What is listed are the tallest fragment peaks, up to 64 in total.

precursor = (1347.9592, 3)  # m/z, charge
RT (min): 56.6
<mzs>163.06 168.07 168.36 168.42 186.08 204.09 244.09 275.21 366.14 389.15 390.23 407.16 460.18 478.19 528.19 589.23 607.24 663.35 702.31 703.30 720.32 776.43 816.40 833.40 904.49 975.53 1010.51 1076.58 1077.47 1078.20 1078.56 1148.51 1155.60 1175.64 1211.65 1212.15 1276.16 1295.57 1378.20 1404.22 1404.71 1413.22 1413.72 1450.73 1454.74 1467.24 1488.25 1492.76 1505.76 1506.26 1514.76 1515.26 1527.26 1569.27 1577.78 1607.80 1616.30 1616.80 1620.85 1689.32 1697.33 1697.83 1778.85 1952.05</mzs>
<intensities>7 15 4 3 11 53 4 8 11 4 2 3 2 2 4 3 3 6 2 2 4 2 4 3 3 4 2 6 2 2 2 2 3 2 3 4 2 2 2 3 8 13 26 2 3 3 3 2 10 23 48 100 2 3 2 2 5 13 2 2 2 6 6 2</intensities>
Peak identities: 168.07 HexNAc-2H2O oxonium; 186.08 HexNAc-H2O oxonium; 204.09 HexNAc oxonium; 244.09 b2; 275.21 y2; 366.14 HexHexNAc oxonium; 389.15 b3-H2O; 390.23 y3; 407.16 b3; 460.18 b4-H2O; 478.19 b4; 528.19 Hex2HexNAc oxonium; 589.23 b5-H2O; 607.24 b5; 663.35 y5; 702.31 b6-H2O; 703.30 b6-NH3; 720.32 b6; 776.43 y6; 833.40 b7; 904.49 y7; 975.53 y8; 1076.58 y9; 1077.47 b9; 1148.51 b10; 1175.64 y10; 1295.57 b11; 1413.22 Y0++; 1413.72 Y0++ iso1; 1514.76 Y1++; 1515.26 Y1++ iso1; 1616.30 Y2++; 1616.80 Y2++ iso1; 1697.33 Y3++; 1697.83 Y3++ iso1
Top hit: ENYAELLEDAFLKN[Glycan:HexNAc2Hex5]VTAQIC[Carbamidomethyl]IDKK, probability 90%
Explained intensity: 76%
Backbone bonds with an ion: 17 of 23
Protein: Collagen alpha-1(VI) chain (COL6A1, P12109)
Location: 791-814
Measured neutral mass: 4040.856 Da
Residues the ladder does not order: E1-N2, E8-D9, L12-N14, C20-I21

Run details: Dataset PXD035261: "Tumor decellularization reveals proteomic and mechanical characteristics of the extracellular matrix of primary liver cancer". Species sampled: Homo sapiens. The protease used was trypsin. Instrument = Orbitrap Fusion Lumos; fragmentation = HCD.